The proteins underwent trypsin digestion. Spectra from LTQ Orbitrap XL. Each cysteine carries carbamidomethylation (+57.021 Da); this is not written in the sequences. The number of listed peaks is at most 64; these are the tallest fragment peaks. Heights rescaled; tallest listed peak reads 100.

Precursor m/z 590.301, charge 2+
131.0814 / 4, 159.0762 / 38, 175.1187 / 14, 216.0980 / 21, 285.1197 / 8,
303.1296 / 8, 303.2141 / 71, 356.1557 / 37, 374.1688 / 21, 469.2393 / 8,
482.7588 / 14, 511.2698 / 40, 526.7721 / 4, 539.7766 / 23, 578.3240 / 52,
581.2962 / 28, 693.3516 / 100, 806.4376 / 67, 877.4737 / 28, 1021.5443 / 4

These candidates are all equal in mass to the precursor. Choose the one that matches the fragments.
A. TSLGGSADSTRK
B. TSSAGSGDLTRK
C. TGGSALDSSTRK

Choice C, TGGSALDSSTRK.

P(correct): 0.99
Fragment ions: 693.3516 is y6, 303.2141 is y2, 806.4376 is y7, 578.3240 is y5, 511.2698 is y10²⁺, 159.0762 is b2, 356.1557 is b5-H2O, 581.2962 is p-H2O²⁺, 877.4737 is y8, 539.7766 is y11²⁺, 374.1688 is b5, 216.0980 is b3, 482.7588 is y9²⁺, 303.1296 is b4, 469.2393 is b6-H2O, 285.1197 is b4-H2O, 131.0814 is a2